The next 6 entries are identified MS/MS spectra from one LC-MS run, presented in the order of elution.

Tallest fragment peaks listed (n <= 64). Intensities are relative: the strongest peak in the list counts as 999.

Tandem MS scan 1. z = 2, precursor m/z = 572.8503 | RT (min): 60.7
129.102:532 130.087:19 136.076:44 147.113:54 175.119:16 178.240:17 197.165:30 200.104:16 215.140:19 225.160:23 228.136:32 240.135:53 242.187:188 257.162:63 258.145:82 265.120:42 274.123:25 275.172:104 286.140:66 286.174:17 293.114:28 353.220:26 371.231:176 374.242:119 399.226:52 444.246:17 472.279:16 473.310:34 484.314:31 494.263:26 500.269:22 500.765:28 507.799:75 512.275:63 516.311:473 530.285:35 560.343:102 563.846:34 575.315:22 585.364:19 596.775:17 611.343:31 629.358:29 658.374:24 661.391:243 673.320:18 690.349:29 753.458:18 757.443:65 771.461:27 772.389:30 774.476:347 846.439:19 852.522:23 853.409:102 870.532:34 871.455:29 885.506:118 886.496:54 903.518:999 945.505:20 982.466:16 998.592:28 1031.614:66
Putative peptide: IKELTSVVQK
Probability correct: 0.99
Taxon: Caenorhabditis elegans; Measured neutral mass: 1143.686 Da
Fragment assignments: y1 (147.11); y2 (275.17); y3 (374.24); y4 (473.31); y5 (560.34); y6 (661.39); y7 (774.48); y8 (903.52); y9 (1031.61); y9++ (516.31); b2 (242.19); b3 (371.23); b4 (484.31); b5 (585.36); b7 (771.46); b8 (870.53); b9 (998.59); y1-H2O (129.10); y1-NH3 (130.09); y2-H2O (257.16); y2-NH3 (258.15); y7-NH3 (757.44); y8-H2O (885.51); y8-NH3 (886.50); y9-NH3++ (507.80); b2-NH3 (225.16); b3-H2O (353.22); b7-H2O (753.46); b8-H2O (852.52); parent-H2O++ (563.85); int LT (215.14); int VQ (228.14); int KELT (472.28)

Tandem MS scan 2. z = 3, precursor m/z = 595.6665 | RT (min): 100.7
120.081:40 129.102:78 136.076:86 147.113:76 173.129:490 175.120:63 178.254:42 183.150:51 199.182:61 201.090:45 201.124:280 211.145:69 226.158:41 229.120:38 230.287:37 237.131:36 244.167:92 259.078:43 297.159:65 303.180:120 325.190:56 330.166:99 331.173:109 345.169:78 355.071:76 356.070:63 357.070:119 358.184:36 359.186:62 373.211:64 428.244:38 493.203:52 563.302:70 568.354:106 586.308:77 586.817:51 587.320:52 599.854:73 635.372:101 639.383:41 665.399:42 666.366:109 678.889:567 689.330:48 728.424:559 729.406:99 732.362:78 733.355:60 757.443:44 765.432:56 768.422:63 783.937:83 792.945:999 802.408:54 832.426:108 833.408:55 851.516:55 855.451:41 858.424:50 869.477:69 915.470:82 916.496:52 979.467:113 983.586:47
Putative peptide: SIEVSATIVRPSLEQR
Probability correct: 0.90
Taxon: Caenorhabditis elegans; Measured neutral mass: 1783.978 Da
Fragment assignments: y1 (175.12); y2 (303.18); y10++ (599.85); y11++ (635.37); y12++ (678.89); y13++ (728.42); y14++ (792.95); b2 (201.12); b3 (330.17); y14-H2O++ (783.94); a2 (173.13); int EV (229.12); int SATI (373.21)

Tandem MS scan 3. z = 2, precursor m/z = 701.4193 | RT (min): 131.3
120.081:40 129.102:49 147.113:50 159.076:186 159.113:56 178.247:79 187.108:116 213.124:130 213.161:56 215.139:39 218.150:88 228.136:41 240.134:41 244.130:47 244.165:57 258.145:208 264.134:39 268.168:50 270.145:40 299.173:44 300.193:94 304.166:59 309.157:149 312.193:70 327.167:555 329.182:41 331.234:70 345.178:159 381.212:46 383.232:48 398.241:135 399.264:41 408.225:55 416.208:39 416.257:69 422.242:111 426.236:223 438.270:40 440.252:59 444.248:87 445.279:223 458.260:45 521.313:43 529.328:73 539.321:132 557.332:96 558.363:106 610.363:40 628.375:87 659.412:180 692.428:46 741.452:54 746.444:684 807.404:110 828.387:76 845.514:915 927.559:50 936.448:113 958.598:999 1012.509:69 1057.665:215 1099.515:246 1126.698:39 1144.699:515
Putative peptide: TGVSVLVSTLNIAK
Probability correct: 0.99
Taxon: Caenorhabditis elegans; Measured neutral mass: 1400.824 Da
Fragment assignments: y1 (147.11); y2 (218.15); y3 (331.23); y4 (445.28); y5 (558.36); y6 (659.41); y7 (746.44); y8 (845.51); y9 (958.60); y10 (1057.67); y11 (1144.70); b2 (159.08); b3 (258.15); b4 (345.18); b5 (444.25); b6 (557.33); y1-H2O (129.10); y11-H2O (1126.70); b3-H2O (240.13); b4-H2O (327.17); b5-H2O (426.24); b6-H2O (539.32); int VS-CO (159.11); int VS (187.11); int VL (213.16); int TL (215.14); int LN (228.14); int GVS (244.13); int NIA (299.17); int SVL (300.19); int TLN (329.18); int VSVL (399.26)

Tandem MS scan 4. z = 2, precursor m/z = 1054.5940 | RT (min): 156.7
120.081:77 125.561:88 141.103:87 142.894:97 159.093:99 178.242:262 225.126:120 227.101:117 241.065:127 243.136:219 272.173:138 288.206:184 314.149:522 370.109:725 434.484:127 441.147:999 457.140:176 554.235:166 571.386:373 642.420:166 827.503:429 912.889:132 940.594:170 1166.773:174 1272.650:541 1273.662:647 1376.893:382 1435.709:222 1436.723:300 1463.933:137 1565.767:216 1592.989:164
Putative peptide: NAQMAESPLLLIGGAAPTLLK
Probability correct: 0.90
Taxon: Caenorhabditis elegans; Measured neutral mass: 2107.173 Da
Fragment assignments: y5 (571.39); y6 (642.42); y9 (827.50); y10 (940.59); y12 (1166.77); y14 (1376.89); y15 (1463.93); y16 (1592.99); b3 (314.15)

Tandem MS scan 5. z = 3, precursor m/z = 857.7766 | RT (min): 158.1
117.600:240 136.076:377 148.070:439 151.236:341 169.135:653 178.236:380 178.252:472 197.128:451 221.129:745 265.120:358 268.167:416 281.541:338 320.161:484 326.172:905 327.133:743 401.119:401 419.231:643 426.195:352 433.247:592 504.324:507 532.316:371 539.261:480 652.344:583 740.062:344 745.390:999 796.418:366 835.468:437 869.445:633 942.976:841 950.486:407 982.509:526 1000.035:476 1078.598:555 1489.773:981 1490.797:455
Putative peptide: TFPVEIFFTPNAEKDYLEAAIR
Probability correct: 0.90
Taxon: Caenorhabditis elegans; Measured neutral mass: 2570.308 Da
Fragment assignments: y7 (835.47); y8 (950.49); y9 (1078.60); y13 (1489.77); y13++ (745.39); y15++ (869.45); y16++ (942.98); a2 (221.13); int PVE (326.17); imm(Y) (136.08)

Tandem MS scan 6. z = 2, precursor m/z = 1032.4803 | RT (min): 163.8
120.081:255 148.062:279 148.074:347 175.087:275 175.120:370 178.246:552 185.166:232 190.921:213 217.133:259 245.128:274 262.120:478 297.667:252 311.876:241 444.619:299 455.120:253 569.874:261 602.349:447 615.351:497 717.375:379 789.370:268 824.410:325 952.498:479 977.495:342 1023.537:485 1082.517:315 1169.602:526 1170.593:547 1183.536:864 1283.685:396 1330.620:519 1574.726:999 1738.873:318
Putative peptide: FNLDPFFTYSDDQIWR
Probability correct: 0.90
Taxon: Caenorhabditis elegans; Measured neutral mass: 2062.946 Da
Fragment assignments: y1 (175.12); y4 (602.35); y5 (717.38); y8 (1082.52); y9 (1183.54); y10 (1330.62); y12 (1574.73); b2 (262.12); imm(F) (120.08)

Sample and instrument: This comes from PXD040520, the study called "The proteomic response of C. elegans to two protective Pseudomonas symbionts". Taxon: Caenorhabditis elegans. The study asks how two protective Pseudomonas isolates from the natural C. elegans microbiota change the host proteome. Wild-type worms were raised on peptone-free medium plates with lawns of P. lurida MYb11, P. fluorescens MYb115 or the control E. coli OP50, and were harvested as young adults, with four biological replicates per diet. Sample conditions: material: whole body; genotype: wild type; treatment: Pseudomonas lurida MYb11; time: 12 h post L4 (young adult); medium: peptone-free medium plates. Peptides were produced with trypsin as the protease. Instrument: Orbitrap Fusion Lumos, HCD.